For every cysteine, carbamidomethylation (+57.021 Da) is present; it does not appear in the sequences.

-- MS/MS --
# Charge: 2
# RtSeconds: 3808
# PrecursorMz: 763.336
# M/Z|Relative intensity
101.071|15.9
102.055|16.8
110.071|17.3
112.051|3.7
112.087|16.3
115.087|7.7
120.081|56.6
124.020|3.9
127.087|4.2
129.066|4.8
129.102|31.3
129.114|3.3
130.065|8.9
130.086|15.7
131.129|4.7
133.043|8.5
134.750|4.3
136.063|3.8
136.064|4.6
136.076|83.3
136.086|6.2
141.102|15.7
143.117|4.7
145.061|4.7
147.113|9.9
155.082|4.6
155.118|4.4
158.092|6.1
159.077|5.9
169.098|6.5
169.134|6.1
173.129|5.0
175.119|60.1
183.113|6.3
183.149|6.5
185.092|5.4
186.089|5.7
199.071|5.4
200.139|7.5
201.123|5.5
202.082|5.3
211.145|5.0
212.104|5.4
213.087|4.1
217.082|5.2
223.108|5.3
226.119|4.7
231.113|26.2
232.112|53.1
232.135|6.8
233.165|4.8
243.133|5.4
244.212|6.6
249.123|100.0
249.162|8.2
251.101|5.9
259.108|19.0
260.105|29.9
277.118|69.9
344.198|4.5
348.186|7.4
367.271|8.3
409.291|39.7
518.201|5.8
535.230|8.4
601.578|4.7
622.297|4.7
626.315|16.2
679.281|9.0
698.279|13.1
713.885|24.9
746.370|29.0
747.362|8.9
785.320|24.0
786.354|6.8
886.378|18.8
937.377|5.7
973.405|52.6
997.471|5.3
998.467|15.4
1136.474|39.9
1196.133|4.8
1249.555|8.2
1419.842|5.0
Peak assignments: 175.119 = y1 +R | 535.230 = y4 +NMD | 785.320 = y6 +SY | 886.378 = y7 +T | 973.405 = y8 +S | 1136.474 = y9 +Y | 1249.555 = y10 +L | 277.118 = b2 +EF | 158.092 = y1-NH3 | 518.201 = y4-NH3 | 259.108 = b2-H2O | 102.055 = a1 | 249.123 = a2 | 223.108 = int YS-CO | 251.101 = int YS | 112.087 = imm. R-NH3 | 120.081 = imm. F | 129.114 = imm. R | 136.076 = imm. Y
Call: EFLYSTSYNMDR
Est. probability: 99%
Elemental formula: C67H96N16O23S; Calculated monoisotopic mass: 1524.6555 Da; Intensity explained: 48%; Backbone bonds with an ion: 7 of 11; Taxon: Homo sapiens; Precursor neutral mass: 1524.657 Da

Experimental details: Organism: Homo sapiens. The sample: material: primary macrophages; treatment: influenza A virus infection (H3N2 Udorn); time: 6 h; extract: phosphopeptide enrichment (iron affinity); method: Q Exactive positive DDA top10 HCD, 110 min gradient. Fragmentation by HCD.